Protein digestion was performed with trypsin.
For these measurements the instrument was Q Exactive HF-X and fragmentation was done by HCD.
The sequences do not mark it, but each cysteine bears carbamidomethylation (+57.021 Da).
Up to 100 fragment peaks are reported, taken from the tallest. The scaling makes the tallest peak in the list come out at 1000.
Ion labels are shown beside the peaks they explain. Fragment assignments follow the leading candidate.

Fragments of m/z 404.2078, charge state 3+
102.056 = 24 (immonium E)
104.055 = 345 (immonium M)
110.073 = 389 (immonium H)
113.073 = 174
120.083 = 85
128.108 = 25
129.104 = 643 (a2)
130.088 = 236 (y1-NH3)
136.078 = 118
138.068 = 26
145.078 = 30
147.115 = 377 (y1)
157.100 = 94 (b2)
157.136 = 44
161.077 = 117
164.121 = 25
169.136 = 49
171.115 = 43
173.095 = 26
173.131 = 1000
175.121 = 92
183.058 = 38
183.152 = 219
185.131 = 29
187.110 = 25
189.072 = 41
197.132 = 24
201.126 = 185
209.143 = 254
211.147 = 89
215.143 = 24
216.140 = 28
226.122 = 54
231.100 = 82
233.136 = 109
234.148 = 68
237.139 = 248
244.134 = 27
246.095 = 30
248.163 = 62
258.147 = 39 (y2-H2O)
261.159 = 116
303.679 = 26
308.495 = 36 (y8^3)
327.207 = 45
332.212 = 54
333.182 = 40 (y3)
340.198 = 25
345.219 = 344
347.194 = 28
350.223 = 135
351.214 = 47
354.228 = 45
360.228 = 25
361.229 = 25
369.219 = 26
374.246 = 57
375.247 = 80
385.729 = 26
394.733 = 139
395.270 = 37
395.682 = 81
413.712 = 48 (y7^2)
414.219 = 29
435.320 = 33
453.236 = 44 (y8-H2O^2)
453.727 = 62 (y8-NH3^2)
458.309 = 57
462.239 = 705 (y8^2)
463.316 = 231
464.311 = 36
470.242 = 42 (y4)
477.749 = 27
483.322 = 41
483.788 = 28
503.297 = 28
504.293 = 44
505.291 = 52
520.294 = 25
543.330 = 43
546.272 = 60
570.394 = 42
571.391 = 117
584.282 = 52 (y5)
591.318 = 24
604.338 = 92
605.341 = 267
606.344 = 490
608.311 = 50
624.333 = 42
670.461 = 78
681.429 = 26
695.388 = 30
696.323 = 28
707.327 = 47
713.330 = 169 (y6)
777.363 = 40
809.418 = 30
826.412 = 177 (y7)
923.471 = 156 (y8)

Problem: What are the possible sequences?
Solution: VGMPLENHGEK
Confidence: near certain
Apparently also in the isolation window: HVLIPTK/2 at m/z 404.26, with 237.14: b2, 248.16: y2, 345.22: y3, 350.22: b3, 571.39: y5, 670.46: y6